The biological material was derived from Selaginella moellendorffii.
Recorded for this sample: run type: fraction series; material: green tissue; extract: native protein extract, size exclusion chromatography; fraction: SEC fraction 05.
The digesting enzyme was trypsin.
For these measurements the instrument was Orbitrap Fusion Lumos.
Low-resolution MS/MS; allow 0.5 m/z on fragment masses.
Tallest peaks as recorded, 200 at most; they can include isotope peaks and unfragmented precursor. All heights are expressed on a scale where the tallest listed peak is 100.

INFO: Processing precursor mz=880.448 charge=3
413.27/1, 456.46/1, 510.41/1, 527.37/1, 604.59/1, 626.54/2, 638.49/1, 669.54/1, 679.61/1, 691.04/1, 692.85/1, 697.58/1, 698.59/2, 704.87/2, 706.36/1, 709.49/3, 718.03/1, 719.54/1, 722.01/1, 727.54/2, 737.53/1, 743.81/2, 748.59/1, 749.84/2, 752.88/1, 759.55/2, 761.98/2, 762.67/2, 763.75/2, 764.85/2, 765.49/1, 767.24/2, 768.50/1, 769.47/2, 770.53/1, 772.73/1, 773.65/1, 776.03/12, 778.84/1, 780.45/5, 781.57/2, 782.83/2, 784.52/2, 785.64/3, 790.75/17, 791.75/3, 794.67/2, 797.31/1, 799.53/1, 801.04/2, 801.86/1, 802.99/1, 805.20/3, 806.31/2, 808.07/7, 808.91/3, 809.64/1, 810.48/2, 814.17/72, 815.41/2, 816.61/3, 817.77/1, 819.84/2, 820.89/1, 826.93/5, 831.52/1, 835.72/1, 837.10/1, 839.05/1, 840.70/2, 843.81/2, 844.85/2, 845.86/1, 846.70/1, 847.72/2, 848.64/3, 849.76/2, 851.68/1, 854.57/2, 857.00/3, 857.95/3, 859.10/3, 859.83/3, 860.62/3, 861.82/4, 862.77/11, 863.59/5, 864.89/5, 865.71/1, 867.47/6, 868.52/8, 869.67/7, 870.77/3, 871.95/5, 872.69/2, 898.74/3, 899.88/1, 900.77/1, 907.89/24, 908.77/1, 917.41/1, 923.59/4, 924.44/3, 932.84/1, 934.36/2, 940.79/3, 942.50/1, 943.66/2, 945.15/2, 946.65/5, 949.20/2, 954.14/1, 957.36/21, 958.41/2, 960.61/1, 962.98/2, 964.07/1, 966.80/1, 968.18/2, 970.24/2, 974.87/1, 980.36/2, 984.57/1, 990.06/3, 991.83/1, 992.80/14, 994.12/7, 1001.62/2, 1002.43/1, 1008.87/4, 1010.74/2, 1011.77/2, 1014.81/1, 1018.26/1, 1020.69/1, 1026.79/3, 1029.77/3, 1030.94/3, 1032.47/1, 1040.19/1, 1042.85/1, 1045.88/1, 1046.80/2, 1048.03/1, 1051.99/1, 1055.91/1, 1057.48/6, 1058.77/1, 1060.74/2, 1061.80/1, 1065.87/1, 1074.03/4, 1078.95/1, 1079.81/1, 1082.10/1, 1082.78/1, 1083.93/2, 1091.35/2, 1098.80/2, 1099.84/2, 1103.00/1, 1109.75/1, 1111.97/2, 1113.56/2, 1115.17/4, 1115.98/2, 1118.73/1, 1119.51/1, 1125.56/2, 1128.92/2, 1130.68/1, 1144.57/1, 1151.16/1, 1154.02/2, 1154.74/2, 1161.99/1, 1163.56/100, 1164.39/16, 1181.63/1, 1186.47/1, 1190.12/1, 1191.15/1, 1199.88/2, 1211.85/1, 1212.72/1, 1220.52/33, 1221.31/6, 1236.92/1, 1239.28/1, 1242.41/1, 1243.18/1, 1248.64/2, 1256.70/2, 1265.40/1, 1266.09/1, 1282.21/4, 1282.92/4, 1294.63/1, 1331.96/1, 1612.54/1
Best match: SINPDEAVAYGAAVQAAILSGVEHEK 99%
Mods: none | Molecular formula: C115H183N31O40 | Theoretical neutral mass: 2638.3239 Da | Matched intensity: 44% | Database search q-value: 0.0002
Fragment ions: 776.03 (y(23)+++) | 790.75 (y(16)++) | 814.17 (y(24)+++) | 862.77 (b(18)-H2O++ or y(17)-H2O++) | 907.89 (y(18)++) | 957.36 (y(19)++) | 992.80 (y(20)++) | 1163.56 (y(23)++) | 1220.52 (y(24)++)